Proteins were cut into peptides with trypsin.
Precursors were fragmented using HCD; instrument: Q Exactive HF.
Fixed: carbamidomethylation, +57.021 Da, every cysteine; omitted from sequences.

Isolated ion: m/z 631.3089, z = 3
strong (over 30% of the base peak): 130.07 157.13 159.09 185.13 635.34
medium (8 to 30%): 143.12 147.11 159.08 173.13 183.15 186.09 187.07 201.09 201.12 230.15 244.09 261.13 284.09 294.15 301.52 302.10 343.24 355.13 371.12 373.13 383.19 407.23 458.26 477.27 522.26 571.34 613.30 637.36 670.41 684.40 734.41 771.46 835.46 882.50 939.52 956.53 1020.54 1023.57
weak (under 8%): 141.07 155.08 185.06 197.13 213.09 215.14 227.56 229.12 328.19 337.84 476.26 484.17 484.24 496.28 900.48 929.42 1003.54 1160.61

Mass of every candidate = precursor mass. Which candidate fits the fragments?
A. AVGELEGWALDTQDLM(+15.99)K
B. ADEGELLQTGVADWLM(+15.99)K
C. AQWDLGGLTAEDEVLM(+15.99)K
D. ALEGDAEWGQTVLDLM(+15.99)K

Select D (ALEGDAEWGQTVLDLM(+15.99)K). Counting the matched b and y ions gives 4 for A, 5 for B, 4 for C and 9 for D.

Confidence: near certain, 99%
What each peak is: 147.11 is y1+, 157.13 is a2+, 159.08 is internal EG-CO, 159.09 is imm. W, 173.13 is internal TV-CO, 185.13 is b2+, 186.09 is internal GQ, 187.07 is internal EG, 201.09 is internal AE, 201.12 is internal TV, 229.12 is internal LD, 230.15 is y2-CH4SO+, 244.09 is internal GDA, 284.09 is internal EGD-H2O, 294.15 is y2+, 302.10 is internal EGD, 328.19 is internal VLD, 343.24 is y3-CH4SO+, 373.13 is internal EGDA, 407.23 is y3+, 458.26 is y4-CH4SO+, 522.26 is y4+, 571.34 is y5-CH4SO+, 635.34 is y5+, 734.41 is y6+, 771.46 is y7-CH4SO+, 835.46 is y7+, 1020.54 is y9+